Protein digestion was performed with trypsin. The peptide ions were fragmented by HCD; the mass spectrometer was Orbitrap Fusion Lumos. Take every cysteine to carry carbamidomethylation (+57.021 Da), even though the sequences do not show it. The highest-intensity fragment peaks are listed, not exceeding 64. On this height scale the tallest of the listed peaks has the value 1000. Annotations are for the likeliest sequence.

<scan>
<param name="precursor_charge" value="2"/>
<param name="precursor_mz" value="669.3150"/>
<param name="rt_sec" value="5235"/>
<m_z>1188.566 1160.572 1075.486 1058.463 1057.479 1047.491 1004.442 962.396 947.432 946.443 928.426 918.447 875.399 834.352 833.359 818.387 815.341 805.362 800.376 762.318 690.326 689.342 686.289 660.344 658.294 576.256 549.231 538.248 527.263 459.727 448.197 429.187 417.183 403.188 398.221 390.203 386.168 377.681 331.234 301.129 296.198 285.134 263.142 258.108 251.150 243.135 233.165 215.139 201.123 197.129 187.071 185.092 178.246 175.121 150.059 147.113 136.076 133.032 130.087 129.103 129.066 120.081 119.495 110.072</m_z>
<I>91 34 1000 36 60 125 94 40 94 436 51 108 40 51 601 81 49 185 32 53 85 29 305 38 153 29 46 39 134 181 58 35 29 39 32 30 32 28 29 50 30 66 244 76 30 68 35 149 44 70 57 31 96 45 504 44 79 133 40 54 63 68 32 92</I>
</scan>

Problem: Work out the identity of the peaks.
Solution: y1 (150.059), y2 (263.142), b2 (129.066), b3 (258.108), b4 (386.168), b5 (549.231), b6 (686.289), b7 (833.359), b7++ (417.183), b8 (946.443), b9 (1075.486), b9++ (538.248), b10 (1188.566), b7-H2O (815.341), b8-H2O (928.426), b9-H2O (1057.479), b9-NH3 (1058.463), a6 (658.294), a7 (805.362), a8 (918.447), a9 (1047.491), a10 (1160.572), int GE (187.071), int IE-CO (215.139), int IE (243.135), int HF (285.134), int YH (301.129), int FIE (390.203), int HFI (398.221), int QYH (429.187), int YHF (448.197), int HFIE (527.263), int QYHF (576.256), imm H (110.072), imm F (120.081), imm Y (136.076)

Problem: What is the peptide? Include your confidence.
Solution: AGEQYHFIEIM
Estimated probability: 0.99

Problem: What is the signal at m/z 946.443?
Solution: The m/z 946.443 peak is b8, meaning the first 8 residues (AGEQYHFI), charge 1+.